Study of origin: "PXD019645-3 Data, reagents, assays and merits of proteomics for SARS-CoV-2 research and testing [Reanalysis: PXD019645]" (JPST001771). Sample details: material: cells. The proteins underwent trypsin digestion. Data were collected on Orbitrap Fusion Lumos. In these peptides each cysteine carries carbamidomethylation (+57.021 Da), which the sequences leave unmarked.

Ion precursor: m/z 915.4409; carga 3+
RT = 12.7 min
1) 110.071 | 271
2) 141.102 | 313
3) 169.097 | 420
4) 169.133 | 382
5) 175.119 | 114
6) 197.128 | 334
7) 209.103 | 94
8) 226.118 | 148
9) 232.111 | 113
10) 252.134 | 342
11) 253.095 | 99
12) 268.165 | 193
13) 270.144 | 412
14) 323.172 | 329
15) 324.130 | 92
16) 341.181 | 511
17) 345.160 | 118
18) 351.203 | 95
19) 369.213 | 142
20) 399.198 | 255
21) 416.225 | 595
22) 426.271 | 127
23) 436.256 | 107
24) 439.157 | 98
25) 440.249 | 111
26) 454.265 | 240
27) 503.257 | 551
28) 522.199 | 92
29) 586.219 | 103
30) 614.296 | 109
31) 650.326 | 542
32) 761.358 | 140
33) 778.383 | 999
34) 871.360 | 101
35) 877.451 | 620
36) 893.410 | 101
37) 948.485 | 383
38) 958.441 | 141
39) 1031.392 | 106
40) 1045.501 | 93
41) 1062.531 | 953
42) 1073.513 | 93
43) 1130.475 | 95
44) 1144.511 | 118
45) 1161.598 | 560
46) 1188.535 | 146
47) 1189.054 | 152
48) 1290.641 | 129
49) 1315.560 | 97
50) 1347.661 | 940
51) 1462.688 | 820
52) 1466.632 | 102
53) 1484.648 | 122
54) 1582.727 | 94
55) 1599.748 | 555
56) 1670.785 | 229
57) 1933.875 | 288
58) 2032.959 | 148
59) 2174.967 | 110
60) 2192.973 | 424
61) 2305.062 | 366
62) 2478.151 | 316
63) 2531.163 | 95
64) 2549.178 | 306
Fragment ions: imm. H = 110.071 | internal PA-CO = 141.102 | internal PA = 169.097 | a2 = 169.133 | y1 = 175.119 | b2 = 197.128 | internal AH = 209.103 | y5(2+) = 252.134 | internal HD = 253.095 | b3 = 268.165 | internal PAT = 270.144 | internal DAH = 324.130 | internal PATA = 341.181 | internal ALC = 345.160 | b4-H2O = 351.203 | b4 = 369.213 | y4-NH3 = 399.198 | y4 = 416.225 | internal DAHD = 439.157 | b5 = 440.249 | internal PATAL = 454.265 | y5 = 503.257 | internal CVFD = 522.199 | internal PATALC = 614.296 | y6 = 650.326 | y7-NH3 = 761.358 | y7 = 778.383 | y8 = 877.451 | y17(2+) = 893.410 | y9 = 948.485 | y10-NH3 = 1045.501 | y10 = 1062.531 | y11 = 1161.598 | y12 = 1290.641 | y13 = 1347.661 | y14 = 1462.688 | y15-NH3 = 1582.727 | y15 = 1599.748 | y16 = 1670.785 | y20-NH3 = 2174.967 | y21 = 2305.062 | y24-NH3 = 2531.163
Ranking:
1) VPATALCVFDAHDGEVNAVQFSPGSR: 0.99
Modified residues: only the fixed ones
Error: -0.6 ppm
Matched intensity: 79%
Measured neutral mass: 2743.301 Da
Residues the ladder does not order: V1-P2, L6-F9, P23-S25